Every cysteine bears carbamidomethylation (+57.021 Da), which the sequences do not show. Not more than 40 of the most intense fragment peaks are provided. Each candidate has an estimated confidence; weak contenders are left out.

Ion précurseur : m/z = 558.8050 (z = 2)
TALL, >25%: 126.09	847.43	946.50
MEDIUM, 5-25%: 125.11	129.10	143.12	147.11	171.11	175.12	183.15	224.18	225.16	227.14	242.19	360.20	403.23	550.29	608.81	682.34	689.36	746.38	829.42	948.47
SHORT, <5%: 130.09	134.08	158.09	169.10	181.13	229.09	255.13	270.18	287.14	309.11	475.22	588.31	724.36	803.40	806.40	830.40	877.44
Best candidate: (ac)-KVTGTLDANR [0.99]
Monoisotopic mass: 1115.5935 Da
Mass error: +1.8 ppm
Share of listed intensity explained: 64%
Bond coverage: 8 of 9
From protein: Fascin (FSCN1, Q16658)
Residues: 399-408
Taxon: Homo sapiens
Observed mass: 1115.595 Da
Order taken from the database: A8-N9
Peak assignments: 847.43 y8 | 946.50 y9 | 175.12 y1 | 746.38 y7 | 171.11 b1 | 360.20 y3 | 550.29 prec-NH3^2 | 143.12 a1 | 242.19 a2 | 829.42 y8-H2O | 689.36 y6 | 588.31 y5 | 158.09 y1-NH3 | 475.22 y4 | 830.40 y8-NH3 | 270.18 b2

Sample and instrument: The sample was sourced from Homo sapiens. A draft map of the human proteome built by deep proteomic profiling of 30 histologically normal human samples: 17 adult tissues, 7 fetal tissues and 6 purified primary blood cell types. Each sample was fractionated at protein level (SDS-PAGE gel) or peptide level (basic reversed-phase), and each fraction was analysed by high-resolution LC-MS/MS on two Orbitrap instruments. Experimental condition: clinical group: histologically normal; time: adult; material: testis; extract: SDS-PAGE gel protein fractionation; method: gel fractionation, LTQ Orbitrap Elite; fraction: 13. Digestion: trypsin. MS2 fragmentation method: HCD.